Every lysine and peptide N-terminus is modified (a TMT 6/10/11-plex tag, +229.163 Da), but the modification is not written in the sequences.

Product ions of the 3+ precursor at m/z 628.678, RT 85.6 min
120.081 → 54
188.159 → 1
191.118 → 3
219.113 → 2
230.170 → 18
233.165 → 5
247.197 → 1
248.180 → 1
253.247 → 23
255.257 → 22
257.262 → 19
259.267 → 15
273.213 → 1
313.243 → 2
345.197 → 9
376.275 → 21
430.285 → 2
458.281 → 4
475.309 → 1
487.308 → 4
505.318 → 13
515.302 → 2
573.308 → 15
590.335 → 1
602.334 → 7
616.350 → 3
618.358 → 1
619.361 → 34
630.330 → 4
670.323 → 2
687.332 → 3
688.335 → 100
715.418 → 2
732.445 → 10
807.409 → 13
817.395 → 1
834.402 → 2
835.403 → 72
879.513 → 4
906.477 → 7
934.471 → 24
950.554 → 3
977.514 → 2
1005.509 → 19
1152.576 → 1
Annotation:
y1 +K	376.275
y2 +E	505.318
y3 +N	619.361
y4 +I	732.445
y5 +F	879.513
y6 +A	950.554
b1 +D	345.197
b2 +L	458.281
b3 +D	573.308
b4 +D	688.335
b5 +F	835.403
b6 +V	934.471
b7 +A	1005.509
b8 +F	1152.576
y2-H2O	487.308
y3-NH3	602.334
y4-NH3	715.418
y8-NH3²⁺	590.335
b4-H2O	670.323
b5-H2O	817.395
a2	430.285
a5	807.409
a6	906.477
a7	977.514
internal-AF-CO	191.118
internal-AF	219.113
imm(F)	120.081
whole tag	230.170
Best match: DLDDFVAFINEK
Chance of being right: 0.99
Other contenders: none close
Mods: only the fixed ones | Molecular formula: C81[13C]8H136N16[15N]2O26 | Monoisotopic mass: 1883.0082 Da | Backbone bonds with an ion: 11 of 11 | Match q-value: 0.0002 | From protein: protein disulfide-isomerase (KIW84_064444, A0A9D4WBQ9) | Position in protein: 241-252 | Organism: Pisum sativum | Measured neutral mass: 1883.012 Da

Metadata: Sample organism: Lathyrus oleraceus subsp. oleraceus. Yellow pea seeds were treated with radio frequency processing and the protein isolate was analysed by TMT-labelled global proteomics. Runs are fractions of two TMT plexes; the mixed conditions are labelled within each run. Sample conditions: material: seed protein isolate. Enzyme: trypsin. Measured on Q Exactive.